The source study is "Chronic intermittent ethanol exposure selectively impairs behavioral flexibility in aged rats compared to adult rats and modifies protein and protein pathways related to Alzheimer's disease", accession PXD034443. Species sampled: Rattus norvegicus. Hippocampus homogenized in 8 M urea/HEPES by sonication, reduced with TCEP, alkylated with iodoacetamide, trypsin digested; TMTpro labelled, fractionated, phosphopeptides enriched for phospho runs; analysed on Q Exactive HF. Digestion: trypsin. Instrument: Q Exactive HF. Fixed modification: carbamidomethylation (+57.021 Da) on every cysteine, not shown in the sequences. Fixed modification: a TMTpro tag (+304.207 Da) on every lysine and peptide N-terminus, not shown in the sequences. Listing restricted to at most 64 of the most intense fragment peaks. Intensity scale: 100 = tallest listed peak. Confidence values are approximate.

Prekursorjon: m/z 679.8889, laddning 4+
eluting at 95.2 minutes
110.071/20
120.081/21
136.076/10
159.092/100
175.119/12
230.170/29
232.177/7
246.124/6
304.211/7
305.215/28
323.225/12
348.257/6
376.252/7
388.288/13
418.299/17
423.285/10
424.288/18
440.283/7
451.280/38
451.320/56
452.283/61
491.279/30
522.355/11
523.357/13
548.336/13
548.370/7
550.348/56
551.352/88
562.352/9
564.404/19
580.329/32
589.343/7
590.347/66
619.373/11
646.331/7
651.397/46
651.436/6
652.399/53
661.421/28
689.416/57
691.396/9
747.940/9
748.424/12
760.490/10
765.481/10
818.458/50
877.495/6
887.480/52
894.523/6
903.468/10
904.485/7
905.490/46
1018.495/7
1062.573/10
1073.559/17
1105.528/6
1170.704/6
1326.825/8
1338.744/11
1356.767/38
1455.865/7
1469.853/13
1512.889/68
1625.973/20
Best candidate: ADVVESWIGEKENSLK
Chance of being right: 99%
Elemental formula: C103[13C]21H201N23[15N]6O37
Monoisotopic mass: 2715.5265 Da
Bonds covered: 15 of 15
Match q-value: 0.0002
Order taken from the database: none
Peak assignments: 159.09: imm W | 1512.89: y8 | 590.35: b3 | 689.42: b4 | 451.32: y1 | 887.48: b6-18 | 818.46: b5 | 905.49: b6 | 491.28: b2 | 305.22: tag ion | 661.42: a4 | 1625.97: y9 | 564.40: y2 | 1073.56: b7-18 | 619.37: internal GEK | 765.48: y4 | 691.40: internal EKE | 747.94: y8-18^2 | 562.35: a3 | 1326.83: y6 | 376.25: b1 | 1455.87: y7 | 894.52: y5 | 348.26: a1 | 877.50: y5-17 | 651.44: y3